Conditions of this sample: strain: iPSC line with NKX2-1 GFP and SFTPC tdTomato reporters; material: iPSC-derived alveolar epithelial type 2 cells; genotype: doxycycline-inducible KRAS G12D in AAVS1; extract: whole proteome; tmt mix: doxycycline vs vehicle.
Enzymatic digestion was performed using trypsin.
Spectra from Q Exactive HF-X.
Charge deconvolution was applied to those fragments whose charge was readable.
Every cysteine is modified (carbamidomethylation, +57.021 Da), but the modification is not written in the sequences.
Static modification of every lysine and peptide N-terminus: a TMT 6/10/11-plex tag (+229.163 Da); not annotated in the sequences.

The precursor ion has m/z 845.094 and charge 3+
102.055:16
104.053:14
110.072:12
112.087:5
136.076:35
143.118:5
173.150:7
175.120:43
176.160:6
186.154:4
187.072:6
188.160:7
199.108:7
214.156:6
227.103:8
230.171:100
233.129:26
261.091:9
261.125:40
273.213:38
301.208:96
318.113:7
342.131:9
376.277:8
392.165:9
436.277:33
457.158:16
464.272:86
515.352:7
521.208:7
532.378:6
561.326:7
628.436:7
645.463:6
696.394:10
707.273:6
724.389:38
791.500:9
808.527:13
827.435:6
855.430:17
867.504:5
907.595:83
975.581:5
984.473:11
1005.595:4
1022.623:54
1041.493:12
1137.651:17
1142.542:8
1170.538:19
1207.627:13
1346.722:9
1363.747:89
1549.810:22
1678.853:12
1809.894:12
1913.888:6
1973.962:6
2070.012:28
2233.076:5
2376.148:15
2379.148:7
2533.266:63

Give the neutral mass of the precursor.
From (m/z − 1.00728) × 3 we get 2532.260 Da.

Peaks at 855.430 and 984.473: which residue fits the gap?
Taking the difference yields 129.043, in agreement with glutamate (E), residue mass 129.043.

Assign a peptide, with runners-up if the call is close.
AYPYMEGEPEDDVYLKR [secure]

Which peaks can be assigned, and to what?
{"230.171": "cleaved tag", "301.208": "b1", "1363.747": "y9", "464.272": "b2", "907.595": "y5", "2533.266": "parent", "1022.623": "y6", "175.120": "y1", "261.125": "int. YP", "273.213": "a1", "724.389": "b4", "136.076": "imm(Y)", "436.277": "a2", "2070.012": "y15", "233.129": "int. YP-CO", "1549.810": "y11", "1170.538": "b8", "855.430": "b5", "1137.651": "y7", "102.055": "imm(E)", "457.158": "int. PEDD", "104.053": "imm(M)", "808.527": "y4", "1041.493": "b7", "1678.853": "y12", "1809.894": "y13", "984.473": "b6", "696.394": "a4", "791.500": "y4-NH3", "1346.722": "y9-NH3", "342.131": "int. PED", "261.091": "int. ME", "392.165": "int. PYM", "1142.542": "a8", "227.103": "int. EP", "199.108": "int. EP-CO", "521.208": "int. PYME", "515.352": "y2-NH3", "628.436": "y3-NH3", "561.326": "b3", "318.113": "int. MEG", "707.273": "int. PYMEGE", "187.072": "int. EG", "645.463": "y3", "827.435": "a5", "532.378": "y2", "112.087": "imm(R-NH3)", "2233.076": "y16", "1005.595": "y6-NH3"}